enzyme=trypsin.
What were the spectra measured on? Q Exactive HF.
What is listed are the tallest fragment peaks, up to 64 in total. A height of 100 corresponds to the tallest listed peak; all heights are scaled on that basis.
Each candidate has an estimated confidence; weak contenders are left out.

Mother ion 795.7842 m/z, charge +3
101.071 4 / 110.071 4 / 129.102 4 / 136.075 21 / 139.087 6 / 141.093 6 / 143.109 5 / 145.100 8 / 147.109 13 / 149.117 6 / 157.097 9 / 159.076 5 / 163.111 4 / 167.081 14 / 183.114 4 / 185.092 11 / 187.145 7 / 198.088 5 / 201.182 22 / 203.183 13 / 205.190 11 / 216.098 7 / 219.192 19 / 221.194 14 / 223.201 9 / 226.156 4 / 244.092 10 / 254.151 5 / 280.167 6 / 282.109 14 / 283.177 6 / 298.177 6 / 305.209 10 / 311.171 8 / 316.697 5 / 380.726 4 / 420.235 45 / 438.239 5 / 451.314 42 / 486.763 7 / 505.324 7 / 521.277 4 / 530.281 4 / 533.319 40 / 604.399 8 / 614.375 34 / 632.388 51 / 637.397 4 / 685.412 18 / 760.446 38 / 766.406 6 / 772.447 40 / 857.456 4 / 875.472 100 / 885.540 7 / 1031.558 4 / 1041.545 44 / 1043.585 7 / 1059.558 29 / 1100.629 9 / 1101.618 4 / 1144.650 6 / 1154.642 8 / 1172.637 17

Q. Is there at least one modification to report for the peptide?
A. Yes, it is modified: an iTRAQ 8-plex tag on the N-terminus and an iTRAQ 8-plex tag on K17.

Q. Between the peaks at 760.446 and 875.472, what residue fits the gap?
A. The gap is 115.026, which matches aspartate (D), residue mass 115.027.

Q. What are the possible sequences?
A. [+304.2054]-DLVQDPSLLGGTISAYK[+304.2054] - 99%

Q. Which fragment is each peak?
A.
451.314  y1
614.375  y2
685.412  y3
772.447  y4
885.540  y5
1043.585  y7
1100.629  y8
420.235  b1
533.319  b2
632.388  b3
760.446  b4
875.472  b5
1059.558  b7
1172.637  b8
857.456  b5-18
1041.545  b7-18
1154.642  b8-18
505.324  a2
604.399  a3
1031.558  a7
1144.650  a8
157.097  int PS-28
159.076  int GT
167.081  int PS-18
185.092  int PS
198.088  int GGT-18
216.098  int GGT
244.092  int QD
101.071  Imm-Q
136.075  Imm-Y
305.209  tag ion

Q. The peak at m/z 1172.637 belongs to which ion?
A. Ion b8 is the peak at m/z 1172.637: the first 8 residues (DLVQDPSL), charge 1+.

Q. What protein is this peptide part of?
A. Gephyrin (A0A8C2RHB9), residues 41 to 57 (shared; other genes: 2).

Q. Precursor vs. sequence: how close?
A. Error in ppm: -4.4 (calculated m/z 795.7877).

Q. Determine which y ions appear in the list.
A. y1, y2, y3, y4, y5, y7 and y8.